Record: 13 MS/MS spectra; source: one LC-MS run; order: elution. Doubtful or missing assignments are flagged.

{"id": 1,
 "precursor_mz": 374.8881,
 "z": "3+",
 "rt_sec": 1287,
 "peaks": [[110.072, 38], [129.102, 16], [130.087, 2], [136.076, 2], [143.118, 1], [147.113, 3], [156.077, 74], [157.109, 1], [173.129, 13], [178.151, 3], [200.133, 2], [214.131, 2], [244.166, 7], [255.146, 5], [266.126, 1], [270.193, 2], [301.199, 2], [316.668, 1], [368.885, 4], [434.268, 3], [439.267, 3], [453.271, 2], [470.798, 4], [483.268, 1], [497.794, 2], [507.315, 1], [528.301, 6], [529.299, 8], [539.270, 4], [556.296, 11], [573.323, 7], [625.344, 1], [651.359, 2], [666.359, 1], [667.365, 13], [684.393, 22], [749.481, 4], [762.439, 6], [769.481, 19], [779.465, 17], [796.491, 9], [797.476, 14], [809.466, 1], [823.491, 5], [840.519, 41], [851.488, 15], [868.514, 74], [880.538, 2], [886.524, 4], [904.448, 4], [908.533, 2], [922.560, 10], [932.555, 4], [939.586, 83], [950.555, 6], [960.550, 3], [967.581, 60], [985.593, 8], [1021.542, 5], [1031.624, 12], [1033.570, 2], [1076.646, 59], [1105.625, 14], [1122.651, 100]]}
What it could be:
* RRNEKIAVH - 99%
Assignments: 1122.65: prec, 939.59: a8, 156.08: y1, 868.51: b7, 967.58: b8, 840.52: a7, 110.07: immonium H, 684.39: b5, 769.48: a6, 779.47: b6-H2O, 851.49: b7-NH3, 797.48: b6, 667.37: b5-NH3, 556.30: b4, 950.56: b8-NH3, 528.30: a4, 255.15: y2, 539.27: b4-NH3, 368.89: prec-H2O³⁺, 439.27: y4, 214.13: b3²⁺, 157.11: b2²⁺

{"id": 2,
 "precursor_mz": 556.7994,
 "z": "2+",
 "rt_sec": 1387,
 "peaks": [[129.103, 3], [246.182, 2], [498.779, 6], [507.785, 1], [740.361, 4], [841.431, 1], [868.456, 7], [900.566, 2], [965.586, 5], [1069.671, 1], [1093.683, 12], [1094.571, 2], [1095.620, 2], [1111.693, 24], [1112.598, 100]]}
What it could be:
* GTNNRIGQPR - 60%
* something unlisted - 40%
Assignments: 1112.60: prec, 841.43: b8

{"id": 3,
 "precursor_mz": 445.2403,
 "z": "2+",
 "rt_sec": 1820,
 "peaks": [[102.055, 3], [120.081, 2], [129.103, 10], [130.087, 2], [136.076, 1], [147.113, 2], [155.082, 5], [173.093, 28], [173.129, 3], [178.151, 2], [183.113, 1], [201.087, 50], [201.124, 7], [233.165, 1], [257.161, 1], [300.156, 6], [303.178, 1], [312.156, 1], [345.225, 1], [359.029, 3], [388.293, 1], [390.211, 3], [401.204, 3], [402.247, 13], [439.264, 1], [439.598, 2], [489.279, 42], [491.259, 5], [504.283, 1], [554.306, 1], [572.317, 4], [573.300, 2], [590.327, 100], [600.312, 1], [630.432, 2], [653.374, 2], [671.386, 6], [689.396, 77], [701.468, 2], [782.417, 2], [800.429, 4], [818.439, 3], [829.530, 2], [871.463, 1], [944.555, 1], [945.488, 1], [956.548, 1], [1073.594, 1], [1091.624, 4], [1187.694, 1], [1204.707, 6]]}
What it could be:
* AEVTSGARV - 99%
Assignments: 590.33: y6, 689.40: y7, 201.09: b2, 489.28: y5, 173.09: a2, 402.25: y4, 201.12: internal VT, 300.16: b3, 671.39: y7-H2O, 572.32: y6-H2O, 800.43: y8-H2O, 818.44: y8, 102.06: immonium E, 173.13: internal VT-CO, 401.20: b4, 573.30: y6-NH3, 345.23: y3, 257.16: y2-NH3, 183.11: internal VT-H2O

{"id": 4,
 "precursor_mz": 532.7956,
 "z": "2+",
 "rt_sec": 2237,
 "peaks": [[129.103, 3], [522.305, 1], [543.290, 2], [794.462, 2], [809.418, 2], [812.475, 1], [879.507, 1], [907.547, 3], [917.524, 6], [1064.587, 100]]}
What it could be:
* VRASELRSF - 65%
* KEERLRSF - 25%
More than one sequence is compatible with the scan.
Assignments under the best match: 1064.59: prec, 794.46: b7-H2O, 809.42: y7, 543.29: b5, 522.31: y4, 812.48: b7

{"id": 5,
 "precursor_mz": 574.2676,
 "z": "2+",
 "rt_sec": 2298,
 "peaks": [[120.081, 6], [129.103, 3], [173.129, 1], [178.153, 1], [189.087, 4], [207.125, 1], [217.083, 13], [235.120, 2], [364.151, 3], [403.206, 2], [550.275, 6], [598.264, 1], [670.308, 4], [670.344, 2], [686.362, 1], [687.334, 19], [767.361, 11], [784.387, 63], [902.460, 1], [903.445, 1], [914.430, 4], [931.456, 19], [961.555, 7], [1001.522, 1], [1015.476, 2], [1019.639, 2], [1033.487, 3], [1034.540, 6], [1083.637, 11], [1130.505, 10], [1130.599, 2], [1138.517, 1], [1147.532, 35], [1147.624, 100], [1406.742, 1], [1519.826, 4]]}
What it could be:
* SEFPHFRNN - 99%
Assignments: 784.39: y6, 1147.53: prec, 931.46: y7, 687.33: y5, 217.08: b2, 767.36: y6-NH3, 120.08: immonium F, 550.28: y4, 189.09: a2, 670.31: y5-NH3, 914.43: y7-NH3, 364.15: b3, 403.21: y3, 1015.48: b8, 235.12: internal PH, 598.26: b5, 207.13: internal PH-CO

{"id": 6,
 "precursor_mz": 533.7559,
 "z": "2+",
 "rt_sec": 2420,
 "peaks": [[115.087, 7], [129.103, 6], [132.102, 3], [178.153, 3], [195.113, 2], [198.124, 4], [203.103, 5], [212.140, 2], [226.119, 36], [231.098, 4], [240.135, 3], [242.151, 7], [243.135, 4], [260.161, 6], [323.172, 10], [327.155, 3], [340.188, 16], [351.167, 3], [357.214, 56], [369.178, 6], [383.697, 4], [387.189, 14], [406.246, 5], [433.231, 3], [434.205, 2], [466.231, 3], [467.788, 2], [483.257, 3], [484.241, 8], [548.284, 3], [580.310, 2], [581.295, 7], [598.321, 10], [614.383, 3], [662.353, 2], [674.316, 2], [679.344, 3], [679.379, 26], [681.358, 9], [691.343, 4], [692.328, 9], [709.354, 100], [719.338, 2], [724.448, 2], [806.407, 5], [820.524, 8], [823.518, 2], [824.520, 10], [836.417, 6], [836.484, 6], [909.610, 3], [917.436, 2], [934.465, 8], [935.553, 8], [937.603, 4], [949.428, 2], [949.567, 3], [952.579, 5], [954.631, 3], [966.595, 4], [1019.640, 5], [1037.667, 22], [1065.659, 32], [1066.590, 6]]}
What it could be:
* TENEKFAEV - 40%
* ETPAPSPSPSP - 25%
* something unlisted - 35%
More than one sequence is compatible with the scan.
Assignments under the best match: 836.42: y7, 203.10: a2, 231.10: b2, 949.43: b8
Further peaks fit a co-eluting peptide: KEEPPQPQL (2+, m/z 533.28): 132.10: y1, 260.16: y2, 357.21: y3, 387.19: b3, 484.24: b4, 581.30: b5, 679.38: y6, 709.35: b6, 806.41: b7, 934.47: b8

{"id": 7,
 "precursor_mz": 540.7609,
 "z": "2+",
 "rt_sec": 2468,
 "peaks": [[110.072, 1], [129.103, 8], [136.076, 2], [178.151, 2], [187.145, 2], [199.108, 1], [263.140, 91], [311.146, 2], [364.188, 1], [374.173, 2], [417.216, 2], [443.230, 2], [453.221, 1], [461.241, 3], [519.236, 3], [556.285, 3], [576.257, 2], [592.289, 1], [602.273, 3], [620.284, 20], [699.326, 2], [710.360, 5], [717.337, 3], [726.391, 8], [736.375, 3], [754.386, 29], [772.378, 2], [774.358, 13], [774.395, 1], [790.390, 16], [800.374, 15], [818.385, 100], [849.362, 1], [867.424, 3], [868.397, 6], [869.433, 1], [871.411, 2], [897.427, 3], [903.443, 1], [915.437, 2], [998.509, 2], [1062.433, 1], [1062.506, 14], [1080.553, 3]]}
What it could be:
* SRM[Oxidation]GATPTPF - 99%
Assignments: 818.39: b8, 263.14: y2, 754.39: b8-CH4SO, 620.28: b6, 790.39: a8, 800.37: b8-H2O, 897.43: b9-H2O, 519.24: b5, 556.29: b6-CH4SO, 717.34: b7, 602.27: b6-H2O, 461.24: y4, 443.23: y4-H2O, 699.33: b7-H2O, 915.44: b9, 592.29: a6, 364.19: y3, 199.11: internal TP

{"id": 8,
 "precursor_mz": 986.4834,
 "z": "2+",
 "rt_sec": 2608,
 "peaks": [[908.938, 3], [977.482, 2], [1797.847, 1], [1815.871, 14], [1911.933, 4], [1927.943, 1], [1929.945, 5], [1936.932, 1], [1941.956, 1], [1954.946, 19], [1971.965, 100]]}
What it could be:
* GSHSMRYFFTSVSRPGR - 60%
* something unlisted - 40%
Assignments: 1971.97: prec, 977.48: prec-H2O²⁺, 1797.85: b16

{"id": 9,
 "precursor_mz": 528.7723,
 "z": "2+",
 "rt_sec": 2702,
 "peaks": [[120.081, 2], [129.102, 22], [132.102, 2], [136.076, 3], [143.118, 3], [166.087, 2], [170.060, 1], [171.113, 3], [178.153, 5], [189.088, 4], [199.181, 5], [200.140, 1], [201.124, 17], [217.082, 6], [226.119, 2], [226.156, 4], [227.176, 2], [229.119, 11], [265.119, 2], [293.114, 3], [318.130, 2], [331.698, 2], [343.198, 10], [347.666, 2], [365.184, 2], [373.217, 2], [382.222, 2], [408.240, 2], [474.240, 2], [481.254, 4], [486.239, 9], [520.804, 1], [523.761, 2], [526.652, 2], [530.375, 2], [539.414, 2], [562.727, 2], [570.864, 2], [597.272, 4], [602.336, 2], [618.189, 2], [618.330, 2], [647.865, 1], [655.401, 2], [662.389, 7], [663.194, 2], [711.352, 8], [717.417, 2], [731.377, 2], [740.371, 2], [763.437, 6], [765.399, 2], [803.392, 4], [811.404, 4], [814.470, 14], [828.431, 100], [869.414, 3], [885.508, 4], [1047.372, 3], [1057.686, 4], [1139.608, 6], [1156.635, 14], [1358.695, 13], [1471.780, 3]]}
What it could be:
* VEPEKMPQV - 99%
Assignments: 828.43: y7, 201.12: a2, 229.12: b2, 343.20: y3, 486.24: internal PEKM, 711.35: internal PEKMPQ, 811.40: b7, 731.38: y6, 474.24: y4, 226.12: internal PQ, 602.34: y5

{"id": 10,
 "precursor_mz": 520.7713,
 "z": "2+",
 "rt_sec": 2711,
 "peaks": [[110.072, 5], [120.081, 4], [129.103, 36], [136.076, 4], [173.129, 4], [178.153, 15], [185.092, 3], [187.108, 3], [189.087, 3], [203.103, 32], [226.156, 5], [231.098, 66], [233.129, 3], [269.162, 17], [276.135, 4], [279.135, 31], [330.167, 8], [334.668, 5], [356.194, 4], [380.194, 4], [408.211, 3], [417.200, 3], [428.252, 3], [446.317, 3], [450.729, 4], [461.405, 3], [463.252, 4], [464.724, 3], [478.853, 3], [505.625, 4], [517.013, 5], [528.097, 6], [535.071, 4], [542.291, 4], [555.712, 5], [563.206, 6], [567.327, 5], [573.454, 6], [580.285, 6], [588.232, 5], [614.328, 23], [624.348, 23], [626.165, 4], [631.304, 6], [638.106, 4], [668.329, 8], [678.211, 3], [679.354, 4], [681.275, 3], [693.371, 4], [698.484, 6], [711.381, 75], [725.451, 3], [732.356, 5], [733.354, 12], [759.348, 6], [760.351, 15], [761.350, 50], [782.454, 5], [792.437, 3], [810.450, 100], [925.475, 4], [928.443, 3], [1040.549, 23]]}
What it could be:
* TEVSGGLQHL - 99%
Assignments: 810.45: y8, 711.38: y7, 231.10: b2, 203.10: a2, 624.35: y6, 269.16: y2, 330.17: b3, 567.33: y5, 110.07: immonium H, 380.19: y3-NH3, 693.37: y7-H2O, 356.19: y7²⁺, 792.44: y8-H2O, 187.11: internal VS, 417.20: b4

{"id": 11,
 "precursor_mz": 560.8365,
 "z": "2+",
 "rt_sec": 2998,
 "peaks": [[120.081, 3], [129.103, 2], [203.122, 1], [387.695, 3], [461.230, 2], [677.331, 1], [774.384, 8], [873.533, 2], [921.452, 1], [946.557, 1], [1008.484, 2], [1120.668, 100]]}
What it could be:
* MVYLIRVAR - 60%
* something unlisted - 40%
Assignments: 1120.67: prec, 873.53: y7-NH3, 946.56: b8, 203.12: a2

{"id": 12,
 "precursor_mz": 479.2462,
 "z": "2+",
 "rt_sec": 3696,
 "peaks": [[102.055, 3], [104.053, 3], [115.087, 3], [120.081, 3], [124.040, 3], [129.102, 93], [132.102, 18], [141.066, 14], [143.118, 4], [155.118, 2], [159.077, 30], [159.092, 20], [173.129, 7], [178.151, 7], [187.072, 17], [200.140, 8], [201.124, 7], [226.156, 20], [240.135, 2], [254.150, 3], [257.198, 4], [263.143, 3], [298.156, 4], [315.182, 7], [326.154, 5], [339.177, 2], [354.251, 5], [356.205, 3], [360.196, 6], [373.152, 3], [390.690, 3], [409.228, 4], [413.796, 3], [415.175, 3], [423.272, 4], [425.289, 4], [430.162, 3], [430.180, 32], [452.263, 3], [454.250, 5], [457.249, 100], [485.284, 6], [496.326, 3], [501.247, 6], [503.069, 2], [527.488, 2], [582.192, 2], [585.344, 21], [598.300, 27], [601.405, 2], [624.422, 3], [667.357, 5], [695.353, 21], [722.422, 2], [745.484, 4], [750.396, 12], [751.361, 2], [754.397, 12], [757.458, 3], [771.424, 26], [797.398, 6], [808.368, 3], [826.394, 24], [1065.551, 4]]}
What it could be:
* GEWKPPMI - 99%
Assignments: 457.25: y4, 159.08: a2, 598.30: b5, 771.42: y6, 826.39: b7, 585.34: y5, 695.35: b6, 159.09: immonium W, 226.16: internal KP, 132.10: y1, 187.07: b2, 754.40: y6-NH3, 315.18: internal WK, 360.20: y3, 501.25: b4, 667.36: a6, 326.15: internal PPM, 454.25: internal KPPM, 263.14: y2, 373.15: b3, 104.05: immonium M, 102.06: immonium E, 339.18: b6-H2O²⁺

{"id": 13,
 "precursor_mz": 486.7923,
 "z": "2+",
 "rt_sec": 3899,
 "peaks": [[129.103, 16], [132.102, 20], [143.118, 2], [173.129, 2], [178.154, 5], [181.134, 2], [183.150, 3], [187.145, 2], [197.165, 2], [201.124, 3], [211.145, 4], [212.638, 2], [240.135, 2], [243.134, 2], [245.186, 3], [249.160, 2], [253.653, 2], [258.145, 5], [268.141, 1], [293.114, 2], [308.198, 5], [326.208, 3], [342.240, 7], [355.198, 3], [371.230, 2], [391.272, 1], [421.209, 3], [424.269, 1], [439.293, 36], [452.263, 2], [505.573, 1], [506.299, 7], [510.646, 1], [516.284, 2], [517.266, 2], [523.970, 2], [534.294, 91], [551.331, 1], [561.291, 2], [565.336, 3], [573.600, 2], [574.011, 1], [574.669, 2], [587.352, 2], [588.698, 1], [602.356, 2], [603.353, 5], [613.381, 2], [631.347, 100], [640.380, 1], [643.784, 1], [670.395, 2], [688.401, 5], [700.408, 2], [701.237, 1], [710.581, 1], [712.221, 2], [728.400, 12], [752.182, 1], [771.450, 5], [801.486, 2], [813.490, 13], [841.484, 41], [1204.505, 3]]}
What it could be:
* KEYIPPLI - 99%
Assignments: 631.35: b5, 534.29: b4, 841.48: b7, 439.29: y4, 132.10: y1, 813.49: a7, 728.40: b6, 342.24: y3, 506.30: a4, 603.35: a5, 308.20: internal IPP, 258.15: b2, 211.15: internal IP, 245.19: y2, 421.21: b3, 183.15: internal IP-CO, 240.14: b2-H2O, 516.28: b4-H2O, 517.27: b4-NH3, 293.11: internal EY, 700.41: a6

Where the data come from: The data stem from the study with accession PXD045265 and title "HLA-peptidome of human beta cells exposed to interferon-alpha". The sample was obtained from Homo sapiens. Sample details: strain: ECN90 beta-cell line; material: pancreatic beta cells; treatment: interferon-alpha; fraction: odd HPLC fractions pool. Prep note: protease digestion skipped. Acquired on Q Exactive HF.